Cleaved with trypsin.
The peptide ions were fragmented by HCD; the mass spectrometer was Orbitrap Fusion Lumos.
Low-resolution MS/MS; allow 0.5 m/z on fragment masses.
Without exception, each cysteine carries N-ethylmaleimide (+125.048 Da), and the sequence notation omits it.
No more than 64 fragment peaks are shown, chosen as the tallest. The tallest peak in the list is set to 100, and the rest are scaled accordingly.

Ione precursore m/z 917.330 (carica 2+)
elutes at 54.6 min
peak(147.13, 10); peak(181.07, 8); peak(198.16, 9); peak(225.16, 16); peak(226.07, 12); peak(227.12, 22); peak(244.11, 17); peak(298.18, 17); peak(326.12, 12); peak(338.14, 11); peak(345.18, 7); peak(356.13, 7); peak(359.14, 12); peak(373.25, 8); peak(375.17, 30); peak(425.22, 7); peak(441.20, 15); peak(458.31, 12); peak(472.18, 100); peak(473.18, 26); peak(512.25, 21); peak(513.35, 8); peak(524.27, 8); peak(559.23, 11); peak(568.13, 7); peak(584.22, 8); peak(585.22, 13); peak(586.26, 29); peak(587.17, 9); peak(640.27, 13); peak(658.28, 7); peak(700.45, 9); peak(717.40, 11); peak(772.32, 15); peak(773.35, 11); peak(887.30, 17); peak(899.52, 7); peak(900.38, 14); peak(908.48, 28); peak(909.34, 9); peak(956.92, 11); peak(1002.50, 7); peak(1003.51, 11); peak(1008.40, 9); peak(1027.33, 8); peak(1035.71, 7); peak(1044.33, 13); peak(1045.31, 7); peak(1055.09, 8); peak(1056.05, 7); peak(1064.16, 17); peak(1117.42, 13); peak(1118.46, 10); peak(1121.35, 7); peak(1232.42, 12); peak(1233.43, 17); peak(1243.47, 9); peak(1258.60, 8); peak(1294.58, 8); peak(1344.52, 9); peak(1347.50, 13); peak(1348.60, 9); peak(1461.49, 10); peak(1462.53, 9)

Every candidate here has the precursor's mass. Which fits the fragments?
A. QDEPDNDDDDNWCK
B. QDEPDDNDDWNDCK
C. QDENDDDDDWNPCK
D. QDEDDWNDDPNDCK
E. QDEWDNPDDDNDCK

Option C.

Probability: 0.99
Ion assignments: 147.13 is y1 | 375.17 is y2 | 472.18 is y3 | 586.26 is y4 | 772.32 is y5 | 887.30 is y6 | 1002.50 is y7 | 1117.42 is y8 | 559.23 is y8++ | 1232.42 is y9 | 1347.50 is y10 | 1461.49 is y11 | 244.11 is b2 | 373.25 is b3 | 568.13 is y4-H2O | 227.12 is b2-NH3 | 356.13 is b3-NH3 | 584.22 is b5-H2O | 585.22 is b5-NH3 | 1044.33 is b9-H2O | 345.18 is a3 | 908.48 is p-H2O++ | 473.18 is y3 M+1 | 587.17 is y4 M+1 | 1118.46 is y8 M+1 | 1348.60 is y10 M+1 | 1462.53 is y11 M+1